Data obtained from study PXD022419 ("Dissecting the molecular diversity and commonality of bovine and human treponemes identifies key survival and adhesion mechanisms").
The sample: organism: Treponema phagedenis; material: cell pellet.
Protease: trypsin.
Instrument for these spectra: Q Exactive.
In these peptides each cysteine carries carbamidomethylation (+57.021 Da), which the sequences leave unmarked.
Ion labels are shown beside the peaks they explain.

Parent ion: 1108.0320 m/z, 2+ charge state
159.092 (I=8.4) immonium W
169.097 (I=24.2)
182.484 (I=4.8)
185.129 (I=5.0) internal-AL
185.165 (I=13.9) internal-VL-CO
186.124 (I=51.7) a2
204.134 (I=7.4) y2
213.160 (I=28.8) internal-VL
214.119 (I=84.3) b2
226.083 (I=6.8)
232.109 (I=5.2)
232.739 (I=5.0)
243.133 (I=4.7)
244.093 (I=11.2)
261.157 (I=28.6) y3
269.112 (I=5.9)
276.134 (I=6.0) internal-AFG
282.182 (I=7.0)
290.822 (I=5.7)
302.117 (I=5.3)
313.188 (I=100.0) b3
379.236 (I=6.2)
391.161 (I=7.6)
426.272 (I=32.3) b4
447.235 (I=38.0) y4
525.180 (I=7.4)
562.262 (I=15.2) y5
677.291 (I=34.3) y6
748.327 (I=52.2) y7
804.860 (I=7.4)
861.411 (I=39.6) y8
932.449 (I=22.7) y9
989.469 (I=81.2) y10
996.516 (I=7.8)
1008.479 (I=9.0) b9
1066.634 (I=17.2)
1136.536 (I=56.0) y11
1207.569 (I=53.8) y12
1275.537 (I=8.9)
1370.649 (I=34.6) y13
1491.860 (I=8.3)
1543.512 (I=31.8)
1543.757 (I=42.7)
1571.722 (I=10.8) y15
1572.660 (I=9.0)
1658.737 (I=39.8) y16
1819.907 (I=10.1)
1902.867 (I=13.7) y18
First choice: NVVLMSSNYAFGALADDWGGK (near certain)
Monoisotopic mass: 2214.0416 Da
Mass error: +3.6 ppm
Bonds covered: 17 of 20
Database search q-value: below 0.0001
Protein: Flavodoxin (FUT82_06030, A0A0B7GVF8)